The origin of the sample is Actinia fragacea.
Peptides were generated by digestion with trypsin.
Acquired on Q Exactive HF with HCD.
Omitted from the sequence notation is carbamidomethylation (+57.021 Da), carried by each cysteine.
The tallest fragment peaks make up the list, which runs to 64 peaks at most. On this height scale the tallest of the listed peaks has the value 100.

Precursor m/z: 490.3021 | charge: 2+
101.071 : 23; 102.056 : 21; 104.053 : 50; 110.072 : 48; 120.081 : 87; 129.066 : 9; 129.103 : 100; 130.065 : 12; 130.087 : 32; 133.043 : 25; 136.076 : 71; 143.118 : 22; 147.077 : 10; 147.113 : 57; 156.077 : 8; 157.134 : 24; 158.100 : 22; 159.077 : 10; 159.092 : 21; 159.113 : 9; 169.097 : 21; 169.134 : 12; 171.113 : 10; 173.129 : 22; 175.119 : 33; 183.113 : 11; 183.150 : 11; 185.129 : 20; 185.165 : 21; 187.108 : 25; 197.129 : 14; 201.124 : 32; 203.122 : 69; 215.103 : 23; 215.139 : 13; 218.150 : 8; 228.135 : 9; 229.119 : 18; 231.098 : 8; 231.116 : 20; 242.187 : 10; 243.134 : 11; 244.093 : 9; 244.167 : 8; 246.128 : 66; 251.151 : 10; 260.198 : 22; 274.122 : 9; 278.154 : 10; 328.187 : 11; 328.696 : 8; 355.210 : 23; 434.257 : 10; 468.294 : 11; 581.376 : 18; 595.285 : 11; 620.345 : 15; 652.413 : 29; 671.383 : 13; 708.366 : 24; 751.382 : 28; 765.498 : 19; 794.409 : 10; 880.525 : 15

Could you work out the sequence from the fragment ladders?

Precursor m/z = 490.3021, charge = 2+, neutral mass = 978.590 Da.

With water plus a proton (19.018) as the starting point, the y ladder from the C-terminus reads:
y1 147.113: +128.095 = K
y2 218.150: +71.037 = A
y3 355.210: +137.060 = H
y4 468.294: +113.084 = L/I
y5 581.376: +113.082 = L/I
y6 652.413: +71.037 = A
y7 765.498: +113.085 = L/I
y8 880.525: +115.027 = D
MH+ minus the last y ion: 99.07 = V

b series, N-terminal residue first, counted from a proton (1.007):
b2 215.103: +214.096 = perhaps D + V (order unknown)
b3 328.187: +113.084 = L/I

The matching sequence is VDLALLHAK, which has a calculated mass of 978.586 Da. These steps cannot tell L from I.

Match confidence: high, 99%
Annotation: 110.072 = H immonium; 129.103 = y1-H2O+; 130.087 = y1-NH3+; 147.113 = y1+; 187.108 = a2+; 201.124 = y2-NH3+; 215.103 = b2+; 218.150 = y2+; 328.187 = b3+; 355.210 = y3+; 468.294 = y4+; 581.376 = y5+; 652.413 = y6+; 765.498 = y7+; 880.525 = y8+